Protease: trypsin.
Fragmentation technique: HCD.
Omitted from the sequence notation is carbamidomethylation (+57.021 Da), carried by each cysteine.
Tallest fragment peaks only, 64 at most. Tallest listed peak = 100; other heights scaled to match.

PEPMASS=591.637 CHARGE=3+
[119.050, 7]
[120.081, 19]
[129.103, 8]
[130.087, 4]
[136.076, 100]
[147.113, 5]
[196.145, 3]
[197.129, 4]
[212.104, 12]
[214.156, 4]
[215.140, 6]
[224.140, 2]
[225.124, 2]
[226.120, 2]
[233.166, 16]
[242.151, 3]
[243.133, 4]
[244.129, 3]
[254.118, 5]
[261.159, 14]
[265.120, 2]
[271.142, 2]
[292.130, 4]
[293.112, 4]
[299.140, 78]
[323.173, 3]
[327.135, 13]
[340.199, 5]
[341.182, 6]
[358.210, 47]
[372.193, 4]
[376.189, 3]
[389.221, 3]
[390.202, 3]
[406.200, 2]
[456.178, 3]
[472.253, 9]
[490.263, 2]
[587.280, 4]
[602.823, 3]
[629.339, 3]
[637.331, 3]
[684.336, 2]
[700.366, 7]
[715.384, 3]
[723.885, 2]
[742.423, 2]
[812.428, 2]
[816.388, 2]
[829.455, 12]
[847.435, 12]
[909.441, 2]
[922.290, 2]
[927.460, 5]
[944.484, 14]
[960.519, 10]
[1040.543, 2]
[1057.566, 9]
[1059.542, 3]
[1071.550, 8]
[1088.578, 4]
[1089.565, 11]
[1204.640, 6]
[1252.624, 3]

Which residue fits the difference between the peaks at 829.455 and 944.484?
Taking the difference yields 115.029, in agreement with aspartate (D), residue mass 115.027.

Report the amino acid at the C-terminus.
Lysine, written K.

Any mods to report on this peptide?
Yes: deamidation on Q3.

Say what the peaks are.
147.113: y1 +K | 261.159: y2 +N | 358.210: y3 +P | 629.339: y5 +RD | 742.423: y6 +L | 829.455: y7 +S | 944.484: y8 +D | 1057.566: y9 +L | 1204.640: y10 +F | 602.823: y10^2 | 723.885: y12^2 +Q[Deamidated]L | 327.135: b2 +YY | 456.178: b3 +Q[Deamidated] | 129.103: y1-H2O | 130.087: y1-NH3 | 244.129: y2-NH3 | 340.199: y3-H2O | 341.182: y3-NH3 | 812.428: y7-NH3 | 927.460: y8-NH3 | 1040.543: y9-NH3 | 299.140: a2 | 212.104: internal-PN | 215.140: internal-Q[Deamidated]L-CO | 243.133: internal-Q[Deamidated]L | 265.120: internal-YQ[Deamidated]-CO | 293.112: internal-YQ[Deamidated] | 376.189: internal-FLD | 390.202: internal-Q[Deamidated]LF | 406.200: internal-YQ[Deamidated]L | 472.253: internal-DSLR | 120.081: immonium F | 136.076: immonium Y

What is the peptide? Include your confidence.
YYQ[Deamidated]LFLDSLRDPNK
Posterior probability: 99%

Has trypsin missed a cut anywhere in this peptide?
1, on the C-terminal side of R10.

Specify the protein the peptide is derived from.
KIF-binding protein (KIFBP, Q96EK5), residues 516 to 529.

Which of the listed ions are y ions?
y1, y2, y3, y5, y6, y7, y8, y9, y10 and y12.